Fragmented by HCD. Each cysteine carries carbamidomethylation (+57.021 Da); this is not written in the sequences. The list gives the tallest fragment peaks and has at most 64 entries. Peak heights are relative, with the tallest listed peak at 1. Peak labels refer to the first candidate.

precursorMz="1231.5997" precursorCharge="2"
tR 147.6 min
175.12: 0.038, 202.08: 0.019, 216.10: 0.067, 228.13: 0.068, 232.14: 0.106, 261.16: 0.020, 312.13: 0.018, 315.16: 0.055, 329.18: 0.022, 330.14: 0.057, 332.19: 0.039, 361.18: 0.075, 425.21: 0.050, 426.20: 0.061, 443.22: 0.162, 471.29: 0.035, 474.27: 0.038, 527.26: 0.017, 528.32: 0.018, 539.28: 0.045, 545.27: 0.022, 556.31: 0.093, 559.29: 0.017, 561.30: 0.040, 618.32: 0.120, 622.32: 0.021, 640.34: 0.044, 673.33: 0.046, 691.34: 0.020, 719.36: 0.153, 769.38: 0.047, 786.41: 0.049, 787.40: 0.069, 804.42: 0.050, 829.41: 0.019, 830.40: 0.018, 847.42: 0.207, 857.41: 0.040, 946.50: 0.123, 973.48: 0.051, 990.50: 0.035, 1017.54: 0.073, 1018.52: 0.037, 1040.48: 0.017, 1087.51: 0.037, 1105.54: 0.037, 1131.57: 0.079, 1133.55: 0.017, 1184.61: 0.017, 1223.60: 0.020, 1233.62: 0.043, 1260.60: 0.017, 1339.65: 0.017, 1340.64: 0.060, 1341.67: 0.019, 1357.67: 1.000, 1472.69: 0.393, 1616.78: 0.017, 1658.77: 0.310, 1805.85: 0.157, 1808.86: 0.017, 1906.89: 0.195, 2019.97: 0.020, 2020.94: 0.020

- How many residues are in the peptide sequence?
  Number of residues: 22.

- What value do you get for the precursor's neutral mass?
  Evaluating 2 × (m/z − 1.00728) gives 2461.185 Da.

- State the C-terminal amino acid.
  Arginine, written R.

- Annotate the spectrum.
  175.12 (y1), 232.14 (y2), 361.18 (y3), 474.27 (y4), 561.30 (y5), 618.32 (y6), 719.36 (y7), 847.42 (y8), 946.50 (y9), 1017.54 (y10), 1131.57 (y11), 1260.60 (y12), 1357.67 (y13), 1472.69 (y14), 1658.77 (y15), 1805.85 (y16), 1906.89 (y17), 2019.97 (y18), 228.13 (b2), 315.16 (b3), 443.22 (b4), 556.31 (b5), 804.42 (b7), 990.50 (b8), 1105.54 (b9), 829.41 (y8-18), 830.40 (y8-17), 1339.65 (y13-18), 1340.64 (y13-17), 425.21 (b4-18), 426.20 (b4-17), 539.28 (b5-17), 640.34 (b6-17), 786.41 (b7-18), 787.40 (b7-17), 973.48 (b8-17), 1087.51 (b9-18), 202.08 (int NS), 216.10 (int SQ), 312.13 (int NSQ-18), 329.18 (int SQI), 330.14 (int NSQ)

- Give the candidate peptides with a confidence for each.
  {"LNSQITFWDPENAVQTGSIEGR": 0.99}